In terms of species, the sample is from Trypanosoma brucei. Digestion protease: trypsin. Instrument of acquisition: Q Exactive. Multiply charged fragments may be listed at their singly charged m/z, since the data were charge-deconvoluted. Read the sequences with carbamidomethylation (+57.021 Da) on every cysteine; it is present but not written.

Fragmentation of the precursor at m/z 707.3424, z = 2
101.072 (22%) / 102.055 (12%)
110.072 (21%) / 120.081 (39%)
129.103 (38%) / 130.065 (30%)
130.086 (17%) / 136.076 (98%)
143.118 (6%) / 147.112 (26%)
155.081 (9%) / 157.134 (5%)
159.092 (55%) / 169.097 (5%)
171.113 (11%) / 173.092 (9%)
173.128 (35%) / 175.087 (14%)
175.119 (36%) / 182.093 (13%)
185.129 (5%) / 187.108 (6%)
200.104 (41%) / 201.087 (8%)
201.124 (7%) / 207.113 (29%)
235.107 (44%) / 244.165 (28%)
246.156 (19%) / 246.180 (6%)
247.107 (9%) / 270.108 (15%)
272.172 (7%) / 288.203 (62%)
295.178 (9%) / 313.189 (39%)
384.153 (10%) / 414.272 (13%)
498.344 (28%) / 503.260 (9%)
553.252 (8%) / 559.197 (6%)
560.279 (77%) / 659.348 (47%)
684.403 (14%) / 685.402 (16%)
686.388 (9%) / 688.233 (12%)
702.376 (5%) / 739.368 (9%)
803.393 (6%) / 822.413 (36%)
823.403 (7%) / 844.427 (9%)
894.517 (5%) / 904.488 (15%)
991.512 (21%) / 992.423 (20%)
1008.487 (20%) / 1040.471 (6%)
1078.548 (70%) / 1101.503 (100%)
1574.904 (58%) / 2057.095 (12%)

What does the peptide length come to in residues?
The peptide has 12 residues.

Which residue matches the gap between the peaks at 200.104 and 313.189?
A gap of 113.085 fits leucine or isoleucine (L/I), residue mass 113.084.

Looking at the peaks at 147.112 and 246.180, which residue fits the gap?
The two peaks differ by 99.068; this matches valine (V), residue mass 99.068.

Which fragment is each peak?
| m/z | ion |
|---|---|
| 147.112 | y1 |
| 246.180 | y2 |
| 414.272 | y4 |
| 844.427 | y7 |
| 1101.503 | y9 |
| 200.104 | b2 |
| 313.189 | b3 |
| 129.103 | y1-H2O |
| 130.086 | y1-NH3 |
| 182.093 | b2-H2O |
| 295.178 | b3-H2O |
| 553.252 | b5-NH3 |
| 101.072 | a1 |
| 559.197 | int PCWD |
| 102.055 | imm. E |
| 159.092 | imm. W |

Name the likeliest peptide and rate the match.
QAIPCWDEPAVK (99%)